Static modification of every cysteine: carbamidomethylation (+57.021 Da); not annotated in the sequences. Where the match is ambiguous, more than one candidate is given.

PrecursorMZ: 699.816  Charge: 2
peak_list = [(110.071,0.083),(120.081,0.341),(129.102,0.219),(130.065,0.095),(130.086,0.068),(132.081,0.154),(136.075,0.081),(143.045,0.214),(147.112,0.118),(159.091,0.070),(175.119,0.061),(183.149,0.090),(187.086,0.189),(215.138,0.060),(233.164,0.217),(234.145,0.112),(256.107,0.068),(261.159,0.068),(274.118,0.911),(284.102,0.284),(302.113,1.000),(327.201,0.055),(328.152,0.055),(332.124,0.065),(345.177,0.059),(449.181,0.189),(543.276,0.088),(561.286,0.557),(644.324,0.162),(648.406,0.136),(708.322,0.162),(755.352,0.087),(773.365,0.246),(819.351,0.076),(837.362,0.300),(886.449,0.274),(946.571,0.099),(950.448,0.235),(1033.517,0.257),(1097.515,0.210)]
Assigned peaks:
- y1 +K, 147.112
- y2 +S, 234.145
- y5 +PTE, 561.286
- y6 +M(+15.99), 708.322
- y7 +E, 837.362
- y8 +I, 950.448
- y9 +F, 1097.515
- b2 +DW, 302.113
- b3 +F, 449.181
- y1-H2O, 129.102
- y1-NH3, 130.086
- y3-H2O, 345.177
- y5-H2O, 543.276
- y6-CH4SO, 644.324
- y7-CH4SO, 773.365
- y7-H2O, 819.351
- y8-CH4SO, 886.449
- y9-CH4SO, 1033.517
- b2-H2O, 284.102
- a2, 274.118
- internal-FI-CO, 233.164
- internal-FI, 261.159
- internal-PTE, 328.152
- Imm-F, 120.081
- Imm-W, 159.091
Proposed sequence: DWFIEM(+15.99)PTESK
Estimated confidence: firm
Modifications: oxidation on M6; Formula: C63H91N13O21S; Protein match: Microtubule-associated protein 2 (Map2, P20357); Location: 262-272; Organism: Mus musculus; Observed mass: 1397.617 Da

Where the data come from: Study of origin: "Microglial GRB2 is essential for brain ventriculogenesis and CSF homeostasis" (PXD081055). Sample: Mus musculus. Protease for the digest: trypsin. Spectra from Q Exactive Plus, fragmentation method HCD.